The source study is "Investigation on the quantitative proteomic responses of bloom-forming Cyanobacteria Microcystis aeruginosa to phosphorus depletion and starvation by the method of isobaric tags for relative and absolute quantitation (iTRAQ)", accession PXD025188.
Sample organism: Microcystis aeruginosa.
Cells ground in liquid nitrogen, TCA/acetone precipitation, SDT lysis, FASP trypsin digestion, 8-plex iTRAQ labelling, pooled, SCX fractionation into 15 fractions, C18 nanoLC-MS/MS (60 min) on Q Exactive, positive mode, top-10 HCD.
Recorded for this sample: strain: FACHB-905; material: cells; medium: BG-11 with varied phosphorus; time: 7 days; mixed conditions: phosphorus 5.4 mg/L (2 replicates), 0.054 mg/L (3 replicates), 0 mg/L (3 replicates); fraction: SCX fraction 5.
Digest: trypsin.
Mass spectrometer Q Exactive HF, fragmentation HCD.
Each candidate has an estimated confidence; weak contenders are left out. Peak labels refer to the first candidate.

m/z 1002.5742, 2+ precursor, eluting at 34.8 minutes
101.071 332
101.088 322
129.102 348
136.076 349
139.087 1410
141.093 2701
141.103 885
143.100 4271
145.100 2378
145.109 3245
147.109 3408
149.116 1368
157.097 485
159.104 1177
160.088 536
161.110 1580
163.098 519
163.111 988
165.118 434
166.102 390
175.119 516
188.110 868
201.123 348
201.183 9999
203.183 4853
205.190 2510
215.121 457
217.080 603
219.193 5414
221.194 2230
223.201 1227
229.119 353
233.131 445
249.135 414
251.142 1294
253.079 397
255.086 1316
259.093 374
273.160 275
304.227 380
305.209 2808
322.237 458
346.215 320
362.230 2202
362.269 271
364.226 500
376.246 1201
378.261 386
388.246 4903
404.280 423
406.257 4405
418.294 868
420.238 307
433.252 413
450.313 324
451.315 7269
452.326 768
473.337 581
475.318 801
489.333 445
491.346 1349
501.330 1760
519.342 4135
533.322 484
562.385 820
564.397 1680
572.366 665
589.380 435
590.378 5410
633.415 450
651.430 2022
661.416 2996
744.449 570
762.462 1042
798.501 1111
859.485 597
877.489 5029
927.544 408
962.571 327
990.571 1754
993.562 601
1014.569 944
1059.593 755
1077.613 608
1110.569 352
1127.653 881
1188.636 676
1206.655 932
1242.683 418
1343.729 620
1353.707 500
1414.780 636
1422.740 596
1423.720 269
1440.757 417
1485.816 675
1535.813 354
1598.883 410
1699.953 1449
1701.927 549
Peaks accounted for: 305.209 whole tag | 378.261 a1 | 406.257 b1 | 451.315 y1 | 491.346 a2 | 501.330 b2-H2O | 519.342 b2 | 562.385 a3 | 564.397 y2 | 572.366 b3-H2O | 590.378 b3 | 633.415 y3-H2O | 651.430 y3 | 661.416 b4 | 744.449 b5-H2O | 762.462 b5 | 798.501 y4 | 859.485 b6-H2O | 877.489 b6 | 927.544 y5 | 962.571 a7 | 990.571 b7 | 993.562 precursor-H2O²⁺ | 1014.569 y6 | 1059.593 b8-H2O | 1077.613 b8 | 1127.653 y7 | 1188.636 b9-H2O | 1206.655 b9 | 1242.683 y8 | 1343.729 y9 | 1353.707 b10 | 1414.780 y10 | 1422.740 b11-H2O | 1440.757 b11 | 1485.816 y11 | 1535.813 b12-H2O | 1598.883 y12
Possible sequences:
* [iTRAQ8plex]-TLAATDISEFSLK[iTRAQ8plex] (0.99)
Molecular formula: C76[13C]14H150N20[15N]2O28 | Theoretical neutral mass: 2003.1400 Da | Precursor error: -3.1 ppm | From protein: Biotin carboxyl carrier protein of acetyl-CoA carboxylase (accB, B0JHV2) | Residues: 14-26